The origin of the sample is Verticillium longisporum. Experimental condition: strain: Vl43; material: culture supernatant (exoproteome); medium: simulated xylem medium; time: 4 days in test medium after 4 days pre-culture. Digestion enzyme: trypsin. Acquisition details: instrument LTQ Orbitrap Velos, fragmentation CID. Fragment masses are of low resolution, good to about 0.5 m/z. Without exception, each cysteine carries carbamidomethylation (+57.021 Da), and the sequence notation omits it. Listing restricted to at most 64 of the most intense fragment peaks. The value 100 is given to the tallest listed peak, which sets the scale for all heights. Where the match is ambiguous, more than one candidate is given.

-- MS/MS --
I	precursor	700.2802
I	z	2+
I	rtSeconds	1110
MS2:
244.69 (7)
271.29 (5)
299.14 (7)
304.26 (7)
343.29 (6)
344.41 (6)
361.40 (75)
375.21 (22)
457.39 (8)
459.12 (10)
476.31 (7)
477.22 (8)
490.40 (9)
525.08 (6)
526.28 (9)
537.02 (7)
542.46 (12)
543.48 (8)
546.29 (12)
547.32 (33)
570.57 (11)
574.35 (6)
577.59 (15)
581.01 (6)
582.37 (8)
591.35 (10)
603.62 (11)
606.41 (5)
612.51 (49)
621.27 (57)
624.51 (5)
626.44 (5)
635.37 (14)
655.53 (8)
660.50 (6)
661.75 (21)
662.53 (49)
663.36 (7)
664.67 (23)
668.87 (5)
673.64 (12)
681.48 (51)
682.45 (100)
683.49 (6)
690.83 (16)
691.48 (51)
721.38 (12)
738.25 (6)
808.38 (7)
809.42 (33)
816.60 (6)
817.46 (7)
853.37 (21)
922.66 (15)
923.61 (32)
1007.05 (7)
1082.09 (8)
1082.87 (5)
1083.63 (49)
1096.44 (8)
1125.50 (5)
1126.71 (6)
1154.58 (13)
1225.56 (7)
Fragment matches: [(621.27, "y11(2+)"), (691.48, "prec-18(2+)"), (1083.63, "y9"), (662.53, "y6"), (612.51, "y11-18(2+)"), (809.42, "y7"), (547.32, "y5"), (923.61, "y8"), (375.21, "y3"), (853.37, "b8"), (1154.58, "y10"), (721.38, "b7-17"), (542.46, "y9(2+)"), (459.12, "b5-18"), (591.35, "b6"), (490.40, "y4"), (477.22, "b5"), (1096.44, "b11"), (1225.56, "b12"), (299.14, "b4-18"), (304.26, "y2"), (663.36, "y6 iso1"), (738.25, "b7"), (574.35, "b6-17")]
Top candidate: ASSACNFDGN(deam)AER, 0.98
Chemical formula: C54H82N18O24S
Monoisotopic mass: 1398.5470 Da
Matched intensity: 48%
Bonds covered: 11 of 12
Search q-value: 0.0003
Precursor neutral mass: 1398.546 Da
Order not fixed by the main ion series: A1-S2